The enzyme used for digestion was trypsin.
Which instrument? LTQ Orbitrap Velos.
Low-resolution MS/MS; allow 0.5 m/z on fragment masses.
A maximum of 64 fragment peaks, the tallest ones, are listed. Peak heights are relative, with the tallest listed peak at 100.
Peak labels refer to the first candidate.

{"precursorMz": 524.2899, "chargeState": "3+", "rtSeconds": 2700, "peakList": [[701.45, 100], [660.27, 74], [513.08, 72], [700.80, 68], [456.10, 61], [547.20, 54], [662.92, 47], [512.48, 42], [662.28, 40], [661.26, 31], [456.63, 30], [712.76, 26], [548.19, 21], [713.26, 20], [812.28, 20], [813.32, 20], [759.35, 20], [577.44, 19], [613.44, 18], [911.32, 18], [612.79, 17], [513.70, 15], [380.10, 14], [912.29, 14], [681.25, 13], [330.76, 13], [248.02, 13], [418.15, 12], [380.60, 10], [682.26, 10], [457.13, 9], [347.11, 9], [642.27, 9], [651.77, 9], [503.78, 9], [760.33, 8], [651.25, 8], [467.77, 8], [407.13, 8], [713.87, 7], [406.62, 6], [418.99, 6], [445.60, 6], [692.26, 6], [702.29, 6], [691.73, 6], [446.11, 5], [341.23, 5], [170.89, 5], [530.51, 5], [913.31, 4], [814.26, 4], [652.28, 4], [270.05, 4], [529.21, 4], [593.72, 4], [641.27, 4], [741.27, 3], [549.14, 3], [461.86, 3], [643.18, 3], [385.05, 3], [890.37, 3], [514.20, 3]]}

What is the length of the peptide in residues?
The peptide is 16 residues long.

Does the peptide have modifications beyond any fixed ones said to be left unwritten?
No, nothing to report.

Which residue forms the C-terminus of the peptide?
That is lysine (K).

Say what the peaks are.
y2 248.02 | y3 347.11 | y4 418.15 | y5 547.20 | y6 660.27 | y6^2 330.76 | y7 759.35 | y7^2 380.10 | y8 890.37 | y8^2 445.60 | y12^2 593.72 | y13^2 651.77 | y14^2 700.80 | b2 170.89 | b3 270.05 | b4 385.05 | b8 681.25 | b8^2 341.23 | b9 812.28 | b9^2 406.62 | b10 911.32 | b10^2 456.10 | b11^2 512.48 | b12^2 577.44 | b13^2 612.79 | b14^2 662.28 | b15^2 712.76 | y5-H2O 529.21 | b11-H2O^2 503.78 | y6-H2O or y13-H2O^2 642.27 | y5 isotope 548.19 | y6 isotope 661.26 | y7 isotope 760.33

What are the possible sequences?
AVVDGAPAMVLEAVTK 99%

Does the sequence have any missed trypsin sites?
The peptide contains none.

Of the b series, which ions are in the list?
b2, b3, b4, b8, b9, b10, b11, b12, b13, b14 and b15.